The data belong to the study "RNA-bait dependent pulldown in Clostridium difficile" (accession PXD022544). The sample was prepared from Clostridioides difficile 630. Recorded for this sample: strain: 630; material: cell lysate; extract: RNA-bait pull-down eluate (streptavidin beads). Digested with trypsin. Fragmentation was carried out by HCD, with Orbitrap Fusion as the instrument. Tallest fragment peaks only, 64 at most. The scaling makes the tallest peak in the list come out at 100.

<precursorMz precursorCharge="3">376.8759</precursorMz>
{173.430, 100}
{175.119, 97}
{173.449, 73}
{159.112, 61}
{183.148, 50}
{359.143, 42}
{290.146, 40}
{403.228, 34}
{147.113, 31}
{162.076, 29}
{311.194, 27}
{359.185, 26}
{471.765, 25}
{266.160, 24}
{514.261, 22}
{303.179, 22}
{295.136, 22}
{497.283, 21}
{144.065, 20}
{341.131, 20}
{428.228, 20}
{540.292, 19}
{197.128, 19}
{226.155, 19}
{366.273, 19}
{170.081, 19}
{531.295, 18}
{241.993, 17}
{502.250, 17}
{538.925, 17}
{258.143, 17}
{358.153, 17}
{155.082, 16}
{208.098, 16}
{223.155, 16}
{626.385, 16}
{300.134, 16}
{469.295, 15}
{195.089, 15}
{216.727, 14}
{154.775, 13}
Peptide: SVRPGTQIDR (99%)
Monoisotopic mass: 1127.6047 Da
Mass error: +1.0 ppm
Matched intensity: 28%
Backbone bonds with an ion: 6 of 9
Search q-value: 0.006
Protein's organism: Clostridioides difficile
Order not fixed by the main ion series: S1-V2, R3-G5
Assigned peaks:
mz,ion
159.112,a_2
175.119,y_1
290.146,y_2
403.228,y_3
471.765,y_8²⁺
497.283,b_5
514.261,y_4-NH3
531.295,y_4